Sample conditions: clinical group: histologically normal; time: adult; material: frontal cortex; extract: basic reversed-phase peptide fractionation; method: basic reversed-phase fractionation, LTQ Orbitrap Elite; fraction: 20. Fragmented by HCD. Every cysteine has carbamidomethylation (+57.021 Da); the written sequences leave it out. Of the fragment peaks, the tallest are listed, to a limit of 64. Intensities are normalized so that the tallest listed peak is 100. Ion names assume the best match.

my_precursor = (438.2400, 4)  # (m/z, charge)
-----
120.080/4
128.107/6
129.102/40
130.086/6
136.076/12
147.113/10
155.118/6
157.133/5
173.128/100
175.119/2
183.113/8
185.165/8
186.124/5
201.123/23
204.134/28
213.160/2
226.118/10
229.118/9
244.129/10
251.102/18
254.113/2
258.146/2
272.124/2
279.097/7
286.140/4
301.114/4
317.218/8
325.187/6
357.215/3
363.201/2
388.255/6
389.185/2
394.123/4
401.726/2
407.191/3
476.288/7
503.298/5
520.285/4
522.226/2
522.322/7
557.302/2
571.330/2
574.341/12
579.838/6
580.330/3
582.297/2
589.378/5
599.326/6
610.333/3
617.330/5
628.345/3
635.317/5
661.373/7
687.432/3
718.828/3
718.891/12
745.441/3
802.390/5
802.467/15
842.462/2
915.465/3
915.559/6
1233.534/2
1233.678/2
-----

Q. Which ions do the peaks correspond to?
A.
- y1 +K, 147.113
- y2 +G, 204.134
- y3 +I, 317.218
- y4 +A, 388.255
- y6 +ND, 617.330
- y8²⁺ +GK, 401.726
- b2 +TV, 201.123
- y1-H2O, 129.102
- y1-NH3, 130.086
- y2-H2O, 186.124
- b2-H2O, 183.113
- a2, 173.128
- VL-CO internal, 185.165
- VL internal, 213.160
- LD internal, 229.118
- DK internal, 244.129
- DY-CO internal, 251.102
- DY internal, 279.097
- NDA internal, 301.114
- DKI internal, 357.215
- DYD internal, 394.123
- YDK internal, 407.191
- imm Y, 136.076

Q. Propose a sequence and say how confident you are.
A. {"TVLDYDKIGKNDAIGK": 0.99}